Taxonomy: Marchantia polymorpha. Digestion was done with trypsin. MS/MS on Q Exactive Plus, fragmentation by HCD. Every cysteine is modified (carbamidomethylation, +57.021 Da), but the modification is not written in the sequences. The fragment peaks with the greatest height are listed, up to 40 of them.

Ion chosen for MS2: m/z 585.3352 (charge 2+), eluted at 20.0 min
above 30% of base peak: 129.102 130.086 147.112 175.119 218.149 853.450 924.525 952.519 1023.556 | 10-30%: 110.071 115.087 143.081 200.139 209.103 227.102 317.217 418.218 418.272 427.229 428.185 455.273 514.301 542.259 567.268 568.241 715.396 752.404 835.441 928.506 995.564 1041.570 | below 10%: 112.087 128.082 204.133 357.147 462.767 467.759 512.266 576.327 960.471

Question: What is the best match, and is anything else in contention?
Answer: AAVGRPAETVAK, 99%

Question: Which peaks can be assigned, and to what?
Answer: R-NH3 immonium = 112.087 | a2 = 115.087 | y1-H2O = 129.102 | y1-NH3 = 130.086 | b2 = 143.081 | y1 = 147.112 | y2-H2O = 200.139 | y2 = 218.149 | y3 = 317.217 | b9^2+ = 427.229 | b5 = 455.273 | b10-H2O^2+ = 467.759 | y10^2+ = 514.301 | prec-H2O^2+ = 576.327 | y7 = 715.396 | b8 = 752.404 | b9-H2O = 835.441 | b9 = 853.450 | a10 = 924.525 | b10 = 952.519 | a11 = 995.564 | b11 = 1023.556